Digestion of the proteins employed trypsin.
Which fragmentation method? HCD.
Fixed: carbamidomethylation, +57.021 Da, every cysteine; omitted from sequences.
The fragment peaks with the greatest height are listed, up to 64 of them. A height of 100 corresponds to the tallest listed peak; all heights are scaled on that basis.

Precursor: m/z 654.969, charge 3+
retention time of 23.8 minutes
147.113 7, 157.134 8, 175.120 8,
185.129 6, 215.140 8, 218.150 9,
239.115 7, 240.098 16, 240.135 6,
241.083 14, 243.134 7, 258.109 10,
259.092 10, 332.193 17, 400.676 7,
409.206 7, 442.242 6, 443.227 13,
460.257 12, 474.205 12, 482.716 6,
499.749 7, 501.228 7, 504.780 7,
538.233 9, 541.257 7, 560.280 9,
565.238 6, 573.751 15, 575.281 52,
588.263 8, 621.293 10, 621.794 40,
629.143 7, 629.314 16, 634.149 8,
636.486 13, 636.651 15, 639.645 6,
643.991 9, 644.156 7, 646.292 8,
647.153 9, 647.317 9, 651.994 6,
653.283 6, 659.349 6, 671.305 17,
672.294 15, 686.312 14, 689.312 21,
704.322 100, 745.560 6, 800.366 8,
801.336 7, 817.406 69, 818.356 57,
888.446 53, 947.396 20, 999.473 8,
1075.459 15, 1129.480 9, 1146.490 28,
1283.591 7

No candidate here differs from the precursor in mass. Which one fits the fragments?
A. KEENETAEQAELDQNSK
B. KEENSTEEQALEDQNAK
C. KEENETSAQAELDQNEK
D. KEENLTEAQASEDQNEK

B fits best. Matched b and y fragment ions: 2 for A, 19 for B, 3 for C and 2 for D.

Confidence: 99%
Peak identities: 147.11 y1, 157.13 int. AL-28, 185.13 int. AL, 215.14 int. LE-28, 218.15 y2, 240.10 int. EQ-18, 240.14 b2-18, 241.08 int. EE-18, 243.13 int. LE, 258.11 int. EQ, 259.09 int. EE, 332.19 y3, 400.68 b7-18^2, 409.21 y7^2, 442.24 y4-18, 443.23 y4-17, 460.26 y4, 474.21 b8^2, 499.75 y9-18^2, 501.23 b4, 538.23 b9^2, 565.24 b10-17^2, 573.75 b10^2, 575.28 y5, 588.26 b5, 621.29 b11-18^2, 671.31 b6-18, 672.29 b6-17, 686.31 y6-18, 689.31 b6, 704.32 y6, 801.34 b7-17, 817.41 y7, 818.36 b7, 888.45 y8, 947.40 b8, 999.47 y9-17, 1075.46 b9, 1129.48 b10-17, 1146.49 b10